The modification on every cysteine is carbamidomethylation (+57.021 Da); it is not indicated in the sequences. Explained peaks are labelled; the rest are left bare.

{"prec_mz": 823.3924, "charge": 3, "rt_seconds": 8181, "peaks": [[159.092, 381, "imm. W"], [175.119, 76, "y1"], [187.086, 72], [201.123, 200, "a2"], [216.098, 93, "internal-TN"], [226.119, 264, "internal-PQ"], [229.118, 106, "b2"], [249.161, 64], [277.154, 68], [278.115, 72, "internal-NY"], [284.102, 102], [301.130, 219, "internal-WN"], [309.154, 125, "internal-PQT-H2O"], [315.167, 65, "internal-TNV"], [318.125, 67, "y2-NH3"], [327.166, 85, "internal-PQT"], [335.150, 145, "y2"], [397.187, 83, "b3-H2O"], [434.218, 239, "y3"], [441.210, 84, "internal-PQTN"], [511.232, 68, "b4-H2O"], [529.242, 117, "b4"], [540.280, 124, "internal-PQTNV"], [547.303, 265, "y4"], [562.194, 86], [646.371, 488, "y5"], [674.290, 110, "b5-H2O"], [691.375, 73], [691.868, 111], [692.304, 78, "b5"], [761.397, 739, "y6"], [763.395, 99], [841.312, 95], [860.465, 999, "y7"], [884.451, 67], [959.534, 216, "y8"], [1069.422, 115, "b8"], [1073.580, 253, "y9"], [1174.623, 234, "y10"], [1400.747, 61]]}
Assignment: EVWNYDFDPQTNVVDVLVCR - 99%
Chemical formula: C110H162N28O35S; Precursor mass error: +3.1 ppm; Share of listed intensity explained: 87%

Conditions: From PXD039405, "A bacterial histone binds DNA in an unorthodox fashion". Experimental condition: organism: Bdellovibrio bacteriovorus; material: cells; extract: whole cell extract; method: Q Exactive, HCD, 120 min gradient. The proteins underwent trypsin digestion. MS/MS fragmentation: HCD.